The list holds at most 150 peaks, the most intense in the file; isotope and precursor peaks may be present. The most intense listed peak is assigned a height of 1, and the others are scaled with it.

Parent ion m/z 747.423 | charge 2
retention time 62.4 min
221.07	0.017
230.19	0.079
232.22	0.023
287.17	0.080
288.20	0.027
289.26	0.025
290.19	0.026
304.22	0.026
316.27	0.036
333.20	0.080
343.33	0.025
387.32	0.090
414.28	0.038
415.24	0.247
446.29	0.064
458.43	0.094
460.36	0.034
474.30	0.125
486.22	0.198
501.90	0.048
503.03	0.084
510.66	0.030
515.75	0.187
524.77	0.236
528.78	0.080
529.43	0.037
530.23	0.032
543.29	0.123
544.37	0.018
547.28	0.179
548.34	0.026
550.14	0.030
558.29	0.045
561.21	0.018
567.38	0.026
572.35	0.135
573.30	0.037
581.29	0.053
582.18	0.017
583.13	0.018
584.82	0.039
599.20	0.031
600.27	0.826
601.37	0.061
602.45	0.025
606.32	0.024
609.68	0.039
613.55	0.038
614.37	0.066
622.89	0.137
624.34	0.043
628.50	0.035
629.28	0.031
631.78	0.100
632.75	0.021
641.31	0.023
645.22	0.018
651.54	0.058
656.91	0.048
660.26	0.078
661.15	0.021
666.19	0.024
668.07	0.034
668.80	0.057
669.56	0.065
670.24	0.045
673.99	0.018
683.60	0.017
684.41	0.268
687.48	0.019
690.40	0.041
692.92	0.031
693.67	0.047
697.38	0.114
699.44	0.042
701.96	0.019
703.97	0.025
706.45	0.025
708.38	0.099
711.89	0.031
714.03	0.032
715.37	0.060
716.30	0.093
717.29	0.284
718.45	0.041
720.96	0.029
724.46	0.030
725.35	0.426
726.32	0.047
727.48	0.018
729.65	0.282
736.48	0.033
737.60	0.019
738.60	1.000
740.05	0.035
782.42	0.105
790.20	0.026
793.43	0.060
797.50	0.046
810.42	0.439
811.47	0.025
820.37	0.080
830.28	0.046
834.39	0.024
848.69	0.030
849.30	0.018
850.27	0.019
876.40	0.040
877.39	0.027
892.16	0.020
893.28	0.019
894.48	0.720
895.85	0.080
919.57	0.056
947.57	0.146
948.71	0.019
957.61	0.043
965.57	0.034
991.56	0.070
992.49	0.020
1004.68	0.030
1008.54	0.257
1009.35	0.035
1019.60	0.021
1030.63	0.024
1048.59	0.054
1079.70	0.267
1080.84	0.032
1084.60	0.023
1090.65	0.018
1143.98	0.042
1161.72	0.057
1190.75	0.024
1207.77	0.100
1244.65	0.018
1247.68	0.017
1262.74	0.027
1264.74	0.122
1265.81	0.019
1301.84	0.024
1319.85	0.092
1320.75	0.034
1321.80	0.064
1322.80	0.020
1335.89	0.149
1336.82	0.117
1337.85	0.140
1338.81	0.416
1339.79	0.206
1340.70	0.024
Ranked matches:
1) (tmt)-GQANPIHTLTGR | very strong, 99%
Theoretical neutral mass: 1492.8313 Da
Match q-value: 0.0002
Peak identities: 232.22 y2+ | 287.17 b1+ | 333.20 y3+ | 387.32 a2+ | 415.24 b2+ | 446.29 y4+ | 474.30 b7++ | 486.22 b3+ | 524.77 b8++ | 547.28 y5+ | 548.34 y5+ iso1 | 572.35 a4+ | 600.27 b4+ | 601.37 b4+ iso1 | 631.78 b10++ | 684.41 y6+ | 697.38 b5+ | 738.60 precursor-H2O++ | 782.42 a6+ | 793.43 b6-NH3+ | 797.50 y7+ | 810.42 b6+ | 811.47 b6+ iso1 | 894.48 y8+ | 947.57 b7+ | 948.71 b7+ iso1 | 1008.54 y9+ | 1009.35 y9+ iso1 | 1030.63 b8-H2O+ | 1048.59 b8+ | 1079.70 y10+ | 1080.84 y10+ iso1 | 1161.72 b9+ | 1207.77 y11+ | 1244.65 b10-H2O+ | 1262.74 b10+ | 1319.85 b11+ | 1320.75 b11+ iso1

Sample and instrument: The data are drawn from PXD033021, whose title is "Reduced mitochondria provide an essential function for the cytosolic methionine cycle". The sample derives from Paratrimastix pyriformis. Sample conditions: material: cells; tmt channels: differential centrifugation subcellular fractions (LOPIT). Peptides were generated by digestion with trypsin. Mass spectrometer Orbitrap Fusion, fragmentation CID. Fragment masses are of low resolution, good to about 0.5 m/z.